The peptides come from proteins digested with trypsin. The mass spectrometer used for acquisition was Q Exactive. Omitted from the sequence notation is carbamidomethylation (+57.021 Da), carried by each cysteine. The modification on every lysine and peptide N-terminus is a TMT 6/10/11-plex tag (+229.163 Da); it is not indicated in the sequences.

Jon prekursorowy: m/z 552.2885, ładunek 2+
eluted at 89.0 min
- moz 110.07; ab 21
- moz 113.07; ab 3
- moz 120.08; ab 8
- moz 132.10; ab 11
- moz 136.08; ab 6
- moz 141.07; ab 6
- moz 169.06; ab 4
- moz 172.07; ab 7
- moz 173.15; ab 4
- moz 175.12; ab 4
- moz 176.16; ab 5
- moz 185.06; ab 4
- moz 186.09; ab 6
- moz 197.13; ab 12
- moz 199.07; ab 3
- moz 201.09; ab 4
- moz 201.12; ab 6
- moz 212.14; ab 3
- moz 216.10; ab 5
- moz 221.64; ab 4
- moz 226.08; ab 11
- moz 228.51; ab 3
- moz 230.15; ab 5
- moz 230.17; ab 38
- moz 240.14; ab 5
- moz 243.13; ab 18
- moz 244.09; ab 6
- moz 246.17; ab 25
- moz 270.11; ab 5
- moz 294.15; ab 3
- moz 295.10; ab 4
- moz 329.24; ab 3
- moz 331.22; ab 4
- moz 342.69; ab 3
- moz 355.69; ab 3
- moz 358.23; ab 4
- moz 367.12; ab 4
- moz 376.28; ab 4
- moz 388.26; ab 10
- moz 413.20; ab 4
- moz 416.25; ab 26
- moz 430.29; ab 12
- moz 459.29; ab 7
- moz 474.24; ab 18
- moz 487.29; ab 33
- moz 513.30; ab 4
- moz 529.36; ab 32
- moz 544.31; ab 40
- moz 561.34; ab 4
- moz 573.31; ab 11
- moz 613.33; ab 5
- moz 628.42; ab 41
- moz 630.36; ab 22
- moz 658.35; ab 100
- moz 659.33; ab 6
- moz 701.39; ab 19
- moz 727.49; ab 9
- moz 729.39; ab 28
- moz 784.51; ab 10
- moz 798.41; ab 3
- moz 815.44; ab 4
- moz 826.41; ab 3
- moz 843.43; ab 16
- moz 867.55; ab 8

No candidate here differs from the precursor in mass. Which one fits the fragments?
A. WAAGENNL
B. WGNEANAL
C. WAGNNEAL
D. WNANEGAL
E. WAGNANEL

Option E, WAGNANEL.

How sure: 0.99
Peaks accounted for: {"y1": 132.10, "whole tag": 230.17, "y2-H2O": 243.13, "a1": 388.26, "b1": 416.25, "a2": 459.29, "b2": 487.29, "b3": 544.31, "a4": 630.36, "b4": 658.35, "a5": 701.39, "b5": 729.39, "a6": 815.44, "b6-NH3": 826.41, "b6": 843.43}